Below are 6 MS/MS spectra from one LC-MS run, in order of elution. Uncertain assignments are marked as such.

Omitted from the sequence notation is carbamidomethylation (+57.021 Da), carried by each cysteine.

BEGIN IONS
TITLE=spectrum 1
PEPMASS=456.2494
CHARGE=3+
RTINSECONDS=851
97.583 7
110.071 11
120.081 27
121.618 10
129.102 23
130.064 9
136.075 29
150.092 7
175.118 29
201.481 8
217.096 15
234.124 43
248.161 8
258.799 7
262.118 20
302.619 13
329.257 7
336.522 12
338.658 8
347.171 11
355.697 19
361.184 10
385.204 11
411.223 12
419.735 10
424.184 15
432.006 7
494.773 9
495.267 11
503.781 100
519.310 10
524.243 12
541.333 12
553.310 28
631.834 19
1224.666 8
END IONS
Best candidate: NFVPAHEQIRR
Match confidence: probable
Chemical formula: C60H95N21O16
Peak annotations: 503.781 y8 2+; 234.124 a2; 175.118 y1; 553.310 y9 2+; 120.081 immonium F; 262.118 b2; 411.223 y6-NH3 2+; 110.071 immonium H; 495.267 y8-NH3 2+; 419.735 y6 2+; 361.184 b3; 494.773 y8-H2O 2+

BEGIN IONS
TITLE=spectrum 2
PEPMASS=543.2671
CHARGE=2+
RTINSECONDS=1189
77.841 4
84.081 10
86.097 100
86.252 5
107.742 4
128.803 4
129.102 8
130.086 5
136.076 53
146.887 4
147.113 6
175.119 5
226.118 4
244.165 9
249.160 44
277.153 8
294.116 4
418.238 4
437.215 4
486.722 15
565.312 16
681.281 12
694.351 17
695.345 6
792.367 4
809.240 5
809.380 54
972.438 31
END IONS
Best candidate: IYDEFRDK
Match confidence: confident
Chemical formula: C49H72N12O16
Peak annotations: 86.097 immonium L/I; 809.380 y6; 136.076 immonium Y; 249.160 a2; 972.438 y7; 694.351 y5; 565.312 y4; 486.722 y7 2+; 84.081 immonium K-NH3; 277.153 b2; 129.102 y1-H2O; 147.113 y1; 130.086 y1-NH3; 418.238 y3

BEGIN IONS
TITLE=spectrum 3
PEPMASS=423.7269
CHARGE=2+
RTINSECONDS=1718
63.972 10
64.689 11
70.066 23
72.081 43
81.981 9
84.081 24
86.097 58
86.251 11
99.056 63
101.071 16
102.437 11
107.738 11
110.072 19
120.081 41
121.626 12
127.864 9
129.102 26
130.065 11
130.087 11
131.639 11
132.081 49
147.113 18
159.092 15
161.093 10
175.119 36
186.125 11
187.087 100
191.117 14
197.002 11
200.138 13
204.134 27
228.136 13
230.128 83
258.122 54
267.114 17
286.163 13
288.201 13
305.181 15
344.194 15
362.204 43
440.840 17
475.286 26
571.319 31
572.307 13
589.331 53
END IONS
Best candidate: AWNLGTGK
Match confidence: confident
Chemical formula: C38H59N11O11
Peak annotations: 230.128 a2; 86.097 immonium L/I; 258.122 b2; 589.331 y6; 362.204 y4; 571.319 y6-H2O; 204.134 y2; 129.102 y1-H2O; 475.286 y5; 84.081 immonium K-NH3; 147.113 y1; 305.181 y3; 159.092 immonium W; 344.194 y4-H2O; 200.138 internal-NL-CO; 228.136 internal-NL; 286.163 y6-H2O 2+; 572.307 y6-NH3; 130.087 y1-NH3; 186.125 y2-H2O

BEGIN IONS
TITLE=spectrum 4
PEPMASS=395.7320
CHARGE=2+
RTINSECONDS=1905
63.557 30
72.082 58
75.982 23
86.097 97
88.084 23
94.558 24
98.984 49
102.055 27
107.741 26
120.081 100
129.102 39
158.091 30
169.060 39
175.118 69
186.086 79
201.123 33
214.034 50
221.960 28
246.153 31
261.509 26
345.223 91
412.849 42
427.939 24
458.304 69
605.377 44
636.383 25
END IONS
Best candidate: ANFLVAR
Match confidence: confident
Chemical formula: C36H59N11O9
Peak annotations: 120.081 immonium F; 86.097 immonium L/I; 345.223 y3; 186.086 b2; 175.118 y1; 458.304 y4; 72.082 immonium V; 605.377 y5; 169.060 b2-NH3; 246.153 y2; 158.091 a2

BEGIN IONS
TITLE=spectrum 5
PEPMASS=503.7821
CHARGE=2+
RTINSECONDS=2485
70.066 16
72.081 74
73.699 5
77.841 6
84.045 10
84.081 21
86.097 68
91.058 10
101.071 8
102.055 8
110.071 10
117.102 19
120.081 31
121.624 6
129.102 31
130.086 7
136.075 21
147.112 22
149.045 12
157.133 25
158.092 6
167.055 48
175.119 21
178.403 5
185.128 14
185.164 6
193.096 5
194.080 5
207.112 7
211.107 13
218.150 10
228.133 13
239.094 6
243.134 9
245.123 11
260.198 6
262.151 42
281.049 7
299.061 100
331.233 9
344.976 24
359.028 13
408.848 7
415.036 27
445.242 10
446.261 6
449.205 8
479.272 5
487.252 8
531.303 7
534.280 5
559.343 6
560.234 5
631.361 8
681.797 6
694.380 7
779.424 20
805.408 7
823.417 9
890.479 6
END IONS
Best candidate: VQGYLDLAK
Match confidence: confident
Chemical formula: C46H75N11O14
Peak annotations: 72.081 immonium V; 86.097 immonium L/I; 129.102 y1-H2O; 147.112 y1; 136.075 immonium Y; 84.081 immonium K-NH3; 779.424 y7; 228.133 b2; 211.107 b2-NH3; 445.242 y8-H2O 2+; 84.045 immonium Q-NH3; 218.150 y2; 331.233 y3; 101.071 immonium Q; 130.086 y1-NH3; 559.343 y5; 446.261 y4

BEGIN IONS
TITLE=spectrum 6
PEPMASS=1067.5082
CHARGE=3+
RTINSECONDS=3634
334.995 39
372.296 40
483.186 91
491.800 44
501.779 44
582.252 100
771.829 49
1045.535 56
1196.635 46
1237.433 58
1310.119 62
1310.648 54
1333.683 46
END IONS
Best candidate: DTHEVWNTQGNQEISQHQFQYTLALGR
Match confidence: possible
Peak annotations: 582.252 b5; 483.186 b4; 1310.119 y22 2+; 1045.535 y18 2+; 1196.635 y10; 1333.683 y11

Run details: This one is from Aspergillus brasiliensis CBS 101740. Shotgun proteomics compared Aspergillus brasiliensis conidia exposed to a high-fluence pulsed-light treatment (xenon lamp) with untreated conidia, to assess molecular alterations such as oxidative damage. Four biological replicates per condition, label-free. Recorded for this sample: strain: CBS 101740; material: conidia; treatment: pulsed light; dose: 1.24 J/cm2. Peptides were produced with trypsin as the protease. What were the spectra measured on? Q Exactive HF.